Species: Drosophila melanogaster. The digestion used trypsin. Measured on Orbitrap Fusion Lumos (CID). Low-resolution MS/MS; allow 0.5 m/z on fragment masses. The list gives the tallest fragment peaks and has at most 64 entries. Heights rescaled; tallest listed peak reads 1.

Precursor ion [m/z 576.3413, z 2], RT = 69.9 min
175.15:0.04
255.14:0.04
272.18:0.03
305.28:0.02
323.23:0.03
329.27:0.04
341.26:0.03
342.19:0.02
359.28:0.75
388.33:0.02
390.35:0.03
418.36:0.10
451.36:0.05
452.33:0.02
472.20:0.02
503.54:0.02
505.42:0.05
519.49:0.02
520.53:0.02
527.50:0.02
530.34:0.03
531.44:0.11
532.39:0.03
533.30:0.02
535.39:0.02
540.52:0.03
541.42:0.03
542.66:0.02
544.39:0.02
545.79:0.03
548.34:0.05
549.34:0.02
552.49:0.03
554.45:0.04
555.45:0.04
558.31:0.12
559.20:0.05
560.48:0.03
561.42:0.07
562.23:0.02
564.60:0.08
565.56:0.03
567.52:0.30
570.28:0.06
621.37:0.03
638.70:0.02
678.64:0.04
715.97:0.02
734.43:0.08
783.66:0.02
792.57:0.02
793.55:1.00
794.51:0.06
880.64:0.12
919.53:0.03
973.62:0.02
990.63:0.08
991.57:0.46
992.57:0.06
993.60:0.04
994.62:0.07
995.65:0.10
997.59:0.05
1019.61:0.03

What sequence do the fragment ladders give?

Precursor m/z 576.3413, charge 2+, neutral mass 1150.668 Da.

The y ions, taken from the C-terminus, build up from water plus a proton (19.018):
y1 175.15: +156.13 = R
y2 272.18: +97.03 = P
y3 359.28: +87.10 = S
y5 621.37: +262.09 = perhaps D + F, or D + M(+15.99), or M + M, or V + Y (order unknown)
y6 734.43: +113.06 = L/I
From the last y ion to the whole peptide (MH+): 417.25 = L/I with the terminal +304.21

b ladder from the N-terminus, baseline proton = 1.007:
b1 418.36: +417.35 = L/I with the terminal +304.21
b2 531.44: +113.08 = L/I
b3 678.64: +147.20 = F
b4 793.55: +114.91 = D
b5 880.64: +87.09 = S
Delta (MH+ - H2O - last b): 253.02 = perhaps P + R (order unknown)

The matched sequence, [+304.2071]-LIFDSPR, has a theoretical mass of 1150.667 Da. The mass differences alone cannot distinguish L from I.

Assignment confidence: 95%
What each peak is: 175.15 [y1] | 255.14 [y2-NH3] | 272.18 [y2] | 341.26 [y3-H2O] | 359.28 [y3] | 390.35 [a1] | 418.36 [b1] | 531.44 [b2] | 532.39 [b2 M+1] | 567.52 [p-H2O 2+] | 621.37 [y5] | 678.64 [b3] | 734.43 [y6] | 793.55 [b4] | 794.51 [b4 M+1] | 880.64 [b5]